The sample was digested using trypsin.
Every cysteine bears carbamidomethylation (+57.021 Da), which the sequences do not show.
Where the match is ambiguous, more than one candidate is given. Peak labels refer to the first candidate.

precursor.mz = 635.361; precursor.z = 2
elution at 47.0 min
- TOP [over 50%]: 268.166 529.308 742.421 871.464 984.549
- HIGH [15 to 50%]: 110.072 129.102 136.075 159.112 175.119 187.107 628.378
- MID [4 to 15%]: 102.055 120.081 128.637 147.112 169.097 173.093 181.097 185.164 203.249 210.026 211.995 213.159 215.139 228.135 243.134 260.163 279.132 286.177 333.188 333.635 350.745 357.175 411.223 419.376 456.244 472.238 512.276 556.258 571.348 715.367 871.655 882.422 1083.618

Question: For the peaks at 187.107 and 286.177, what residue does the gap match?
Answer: The step is 99.070; valine (V) has residue mass 99.068 and matches it.

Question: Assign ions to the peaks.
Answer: 175.119: y1+, 333.188: y3+, 529.308: y5+, 628.378: y6+, 742.421: y7+, 871.464: y8+, 984.549: y9+, 1083.618: y10+, 187.107: b2+, 286.177: b3+, 169.097: b2-H2O+, 268.166: b3-H2O+, 159.112: a2+, 185.164: internal VL-CO, 213.159: internal VL, 215.139: internal LE-CO, 243.134: internal LE, 357.175: internal LEN, 456.244: internal VLEN, 102.055: Imm-E

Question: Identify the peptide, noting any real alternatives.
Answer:
- VSVLENVPVGTR	0.99

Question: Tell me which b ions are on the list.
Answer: b2 and b3.

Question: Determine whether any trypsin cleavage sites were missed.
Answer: The peptide contains none.

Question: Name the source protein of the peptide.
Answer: Protocadherin gamma A3 (Pcdhga3, Q91XY5, Mus musculus), residues 246 to 257; the same sequence is also encoded elsewhere (other genes: 2).